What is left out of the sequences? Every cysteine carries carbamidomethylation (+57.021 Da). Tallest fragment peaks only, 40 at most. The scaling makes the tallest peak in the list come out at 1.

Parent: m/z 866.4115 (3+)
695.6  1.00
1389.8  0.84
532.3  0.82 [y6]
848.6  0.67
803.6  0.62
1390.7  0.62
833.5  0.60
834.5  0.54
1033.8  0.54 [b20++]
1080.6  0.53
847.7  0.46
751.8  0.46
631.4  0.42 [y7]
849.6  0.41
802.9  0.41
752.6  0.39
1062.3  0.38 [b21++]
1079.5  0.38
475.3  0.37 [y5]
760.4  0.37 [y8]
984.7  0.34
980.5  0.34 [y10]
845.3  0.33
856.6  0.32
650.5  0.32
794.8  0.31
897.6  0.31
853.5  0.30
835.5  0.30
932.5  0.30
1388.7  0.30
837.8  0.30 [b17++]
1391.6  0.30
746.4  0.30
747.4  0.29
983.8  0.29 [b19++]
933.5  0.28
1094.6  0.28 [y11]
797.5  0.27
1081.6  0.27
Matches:
- TAPEGAVANAYDMVINGYEVGGGSVR (prob. 90%)
Formula: C111H173N31O39S | Share of listed intensity explained: 24% | Backbone bonds with an ion: 7 of 25 | Measured neutral mass: 2596.213 Da | Order not shown by the fragments: T1-I15, G22-R26

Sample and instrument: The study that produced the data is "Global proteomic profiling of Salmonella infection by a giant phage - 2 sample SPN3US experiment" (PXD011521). Protein cleavage by trypsin. Acquired on LTQ Orbitrap Velos. Fragment masses are of low resolution, good to about 0.5 m/z.